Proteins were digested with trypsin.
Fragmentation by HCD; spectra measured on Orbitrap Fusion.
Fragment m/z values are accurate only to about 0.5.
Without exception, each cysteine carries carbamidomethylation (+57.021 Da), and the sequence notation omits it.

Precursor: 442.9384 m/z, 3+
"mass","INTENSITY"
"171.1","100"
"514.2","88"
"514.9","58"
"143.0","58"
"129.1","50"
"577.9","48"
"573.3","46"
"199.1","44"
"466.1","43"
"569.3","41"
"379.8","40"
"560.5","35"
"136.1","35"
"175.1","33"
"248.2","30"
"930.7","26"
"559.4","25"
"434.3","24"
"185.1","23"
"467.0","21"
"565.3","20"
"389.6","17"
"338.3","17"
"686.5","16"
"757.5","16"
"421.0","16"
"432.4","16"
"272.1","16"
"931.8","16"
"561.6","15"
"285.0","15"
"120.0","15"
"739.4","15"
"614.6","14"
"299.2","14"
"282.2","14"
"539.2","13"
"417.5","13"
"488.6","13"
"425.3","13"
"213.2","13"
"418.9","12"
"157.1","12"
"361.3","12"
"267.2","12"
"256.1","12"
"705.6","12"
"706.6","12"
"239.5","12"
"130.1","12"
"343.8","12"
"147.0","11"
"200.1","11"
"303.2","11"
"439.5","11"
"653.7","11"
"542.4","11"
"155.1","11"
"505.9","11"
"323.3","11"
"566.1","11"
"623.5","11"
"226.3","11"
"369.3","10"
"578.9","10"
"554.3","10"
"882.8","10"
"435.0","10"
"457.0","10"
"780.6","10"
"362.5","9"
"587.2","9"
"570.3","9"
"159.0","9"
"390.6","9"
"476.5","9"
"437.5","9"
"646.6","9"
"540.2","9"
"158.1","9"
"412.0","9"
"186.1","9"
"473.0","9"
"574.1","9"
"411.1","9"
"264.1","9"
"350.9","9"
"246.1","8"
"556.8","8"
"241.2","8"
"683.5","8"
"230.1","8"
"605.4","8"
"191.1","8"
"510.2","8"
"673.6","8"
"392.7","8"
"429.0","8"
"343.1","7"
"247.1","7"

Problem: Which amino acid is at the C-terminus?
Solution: K, lysine.

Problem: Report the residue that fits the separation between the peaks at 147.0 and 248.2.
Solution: gap=101.2; residue=threonine (T); residue mass=101.0

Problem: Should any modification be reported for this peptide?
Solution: No modifications to list.

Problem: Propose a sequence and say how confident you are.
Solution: VVTPPKSGSLITK
Est. probability: 99%

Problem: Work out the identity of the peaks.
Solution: y1-H2O 129.1, y1 147.0, a2 171.1, b2 199.1, y2 248.2, b3-H2O 282.2, y3 361.3, y8++ 417.5, y9++ 466.1, y10++ 514.2, y12++ 614.6, y9 930.7, y9 isotope 931.8

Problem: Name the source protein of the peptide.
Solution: 4-aminobutyrate aminotransferase (BK022_07610, A0A1S1P7B8), residues 73 to 85.

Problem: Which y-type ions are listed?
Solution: y1, y2, y3, y8, y9, y10 and y12.

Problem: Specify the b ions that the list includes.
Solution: b2.

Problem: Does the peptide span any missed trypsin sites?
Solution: Cleavage was missed after K6, for a total of 1.